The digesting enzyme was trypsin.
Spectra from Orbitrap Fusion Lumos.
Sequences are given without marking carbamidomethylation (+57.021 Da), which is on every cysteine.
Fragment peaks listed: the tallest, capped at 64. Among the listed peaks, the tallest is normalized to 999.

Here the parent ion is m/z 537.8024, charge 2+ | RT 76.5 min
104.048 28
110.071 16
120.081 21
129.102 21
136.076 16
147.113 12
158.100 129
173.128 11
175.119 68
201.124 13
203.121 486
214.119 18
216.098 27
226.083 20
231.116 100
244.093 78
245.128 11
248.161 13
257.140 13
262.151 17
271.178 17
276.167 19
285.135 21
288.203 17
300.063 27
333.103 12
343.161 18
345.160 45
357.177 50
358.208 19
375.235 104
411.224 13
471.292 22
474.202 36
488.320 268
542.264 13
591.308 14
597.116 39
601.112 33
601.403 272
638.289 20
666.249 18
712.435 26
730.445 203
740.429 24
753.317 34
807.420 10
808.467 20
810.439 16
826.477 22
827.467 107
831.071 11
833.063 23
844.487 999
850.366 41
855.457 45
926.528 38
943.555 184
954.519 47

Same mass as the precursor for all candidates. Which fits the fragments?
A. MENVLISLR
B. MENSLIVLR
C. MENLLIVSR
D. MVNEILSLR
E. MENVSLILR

D: MVNEILSLR.

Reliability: secure, 99%
Marked peaks: 173.128 internal-LS-28; 175.119 y1; 201.124 internal-LS; 203.121 a2; 214.119 internal-VN; 216.098 internal-NE-28; 226.083 internal-NE-18; 231.116 b2; 244.093 internal-NE; 271.178 y2-17; 288.203 y2; 343.161 internal-VNE; 345.160 b3; 357.177 internal-NEI; 358.208 y3-17; 375.235 y3; 471.292 y4-17; 474.202 b4; 488.320 y4; 601.403 y5; 712.435 y6-18; 730.445 y6; 826.477 y7-18; 827.467 y7-17; 844.487 y7; 926.528 y8-17; 943.555 y8